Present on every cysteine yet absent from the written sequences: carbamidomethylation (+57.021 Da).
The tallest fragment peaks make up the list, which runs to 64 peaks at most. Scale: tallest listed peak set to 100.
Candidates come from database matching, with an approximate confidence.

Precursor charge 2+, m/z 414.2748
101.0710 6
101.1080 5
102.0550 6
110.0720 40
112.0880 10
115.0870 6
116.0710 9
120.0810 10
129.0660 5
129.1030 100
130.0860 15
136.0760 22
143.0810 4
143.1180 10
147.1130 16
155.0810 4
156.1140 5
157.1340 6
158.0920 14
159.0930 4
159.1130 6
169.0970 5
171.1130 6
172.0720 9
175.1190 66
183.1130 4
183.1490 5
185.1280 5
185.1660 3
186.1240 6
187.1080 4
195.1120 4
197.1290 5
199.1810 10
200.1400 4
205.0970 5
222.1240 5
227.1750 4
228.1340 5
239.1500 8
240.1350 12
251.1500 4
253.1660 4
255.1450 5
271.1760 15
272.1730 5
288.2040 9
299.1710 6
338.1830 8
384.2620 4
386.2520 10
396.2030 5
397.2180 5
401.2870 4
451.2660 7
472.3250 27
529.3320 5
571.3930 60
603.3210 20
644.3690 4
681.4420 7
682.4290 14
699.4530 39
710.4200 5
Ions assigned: 101.0710: Q immonium, 101.1080: a1, 112.0880: R-NH3 immonium, 158.0920: y1-NH3, 175.1190: y1, 239.1500: b2-H2O, 240.1350: b2-NH3, 271.1760: y2-NH3, 288.2040: y2, 299.1710: internal-QVA, 384.2620: y3-NH3, 401.2870: y3, 472.3250: y4, 571.3930: y5, 682.4290: y6-NH3, 699.4530: y6
Candidate peptides:
- KQVALLR - medium
- KQVAILR - very low

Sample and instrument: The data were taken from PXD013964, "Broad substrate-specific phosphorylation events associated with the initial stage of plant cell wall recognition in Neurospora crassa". The sample analysed here came from Neurospora crassa. Sample details: strain: FGSC 2489; genotype: wild type; medium: Vogel's salts, pre-grown on 2% sucrose; treatment: D-galacturonic acid + L-rhamnose; dose: 1 mM each; time: 2 minute. Proteolysis was carried out with trypsin. Analysis was carried out on Q Exactive.